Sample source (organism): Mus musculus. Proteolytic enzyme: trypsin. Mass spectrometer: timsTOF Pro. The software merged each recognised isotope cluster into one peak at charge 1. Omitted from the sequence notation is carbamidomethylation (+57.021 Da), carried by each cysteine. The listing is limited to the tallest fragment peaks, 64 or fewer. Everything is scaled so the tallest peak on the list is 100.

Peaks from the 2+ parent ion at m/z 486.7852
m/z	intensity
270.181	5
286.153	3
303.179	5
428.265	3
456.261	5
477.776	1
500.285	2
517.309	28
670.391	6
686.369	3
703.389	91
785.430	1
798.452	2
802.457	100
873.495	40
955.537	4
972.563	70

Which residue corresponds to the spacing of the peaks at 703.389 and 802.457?
A residue mass of 99.068, that of valine (V), matches the observed gap of 99.068.

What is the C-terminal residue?
It is arginine (R).

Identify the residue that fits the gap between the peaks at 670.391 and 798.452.
Gap 128.061: glutamine (Q), residue mass 128.059.

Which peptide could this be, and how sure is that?
VAVWK[hydroxyisobutyryl]QR
Probability correct: 0.90

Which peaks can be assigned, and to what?
270.181	b3
286.153	y2-17
303.179	y2
428.265	a4
456.261	b4
477.776	parent-18^2
500.285	y3-17
517.309	y3
670.391	b5
686.369	y4-17
703.389	y4
785.430	y5-17
798.452	b6
802.457	y5
873.495	y6
972.563	parent